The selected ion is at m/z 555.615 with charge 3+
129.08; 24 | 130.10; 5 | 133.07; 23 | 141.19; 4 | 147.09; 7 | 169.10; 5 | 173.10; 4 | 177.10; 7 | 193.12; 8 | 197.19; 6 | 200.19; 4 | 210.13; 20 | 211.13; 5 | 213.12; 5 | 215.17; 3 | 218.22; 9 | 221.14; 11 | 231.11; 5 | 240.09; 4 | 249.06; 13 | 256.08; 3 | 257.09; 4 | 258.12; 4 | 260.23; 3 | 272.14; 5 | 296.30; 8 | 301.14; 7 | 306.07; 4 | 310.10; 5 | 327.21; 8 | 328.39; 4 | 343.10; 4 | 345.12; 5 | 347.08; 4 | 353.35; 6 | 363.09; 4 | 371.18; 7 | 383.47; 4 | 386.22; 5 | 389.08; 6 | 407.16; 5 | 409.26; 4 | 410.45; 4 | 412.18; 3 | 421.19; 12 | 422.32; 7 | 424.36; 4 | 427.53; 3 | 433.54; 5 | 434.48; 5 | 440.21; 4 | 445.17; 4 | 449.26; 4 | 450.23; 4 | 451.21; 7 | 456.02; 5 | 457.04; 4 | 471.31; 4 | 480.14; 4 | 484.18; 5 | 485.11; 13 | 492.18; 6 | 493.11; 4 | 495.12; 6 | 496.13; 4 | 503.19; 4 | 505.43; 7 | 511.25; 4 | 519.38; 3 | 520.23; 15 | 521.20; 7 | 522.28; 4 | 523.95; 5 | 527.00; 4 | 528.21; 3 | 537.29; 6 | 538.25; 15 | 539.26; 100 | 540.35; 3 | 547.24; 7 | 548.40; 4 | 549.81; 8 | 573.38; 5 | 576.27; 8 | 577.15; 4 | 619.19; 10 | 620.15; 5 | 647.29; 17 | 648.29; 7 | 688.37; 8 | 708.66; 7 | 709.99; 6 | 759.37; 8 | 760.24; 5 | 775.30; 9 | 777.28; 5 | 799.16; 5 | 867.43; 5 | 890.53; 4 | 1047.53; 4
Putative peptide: (pyro)-QHGDVVSAIKAGGDEAK, near certain, 99%
Theoretical neutral mass: 1663.8166 Da
Matched intensity: 27%
Bonds covered: 11 of 16
Labelled peaks: 129.08: y(1)-H2O | 647.29: y(7) | 520.23: b(5) | 249.06: b(2) | 421.19: b(4) | 221.14: a(2) | 619.19: b(6) | 775.30: y(8) | 218.22: y(2) | 759.37: b(8)-H2O | 576.27: y(6) | 549.81: parent-H2O^3+ | 688.37: b(7)-H2O | 648.29: y(7) isotope | 147.09: y(1) | 620.15: b(6) isotope | 231.11: b(2)-H2O | 760.24: b(8)-H2O isotope | 503.19: b(5)-NH3 | 347.08: y(3) | 306.07: b(3)

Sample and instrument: Sample organism: Sus scrofa domesticus. Recorded for this sample: strain: Duroc; material: seminal plasma extracellular vesicles; method: nano-LC C18, Orbitrap Fusion Lumos, positive mode, data-dependent acquisition. Enzyme used for proteolysis: trypsin. How were the ions fragmented? By HCD. Expect fragment mass errors of up to 0.5 m/z.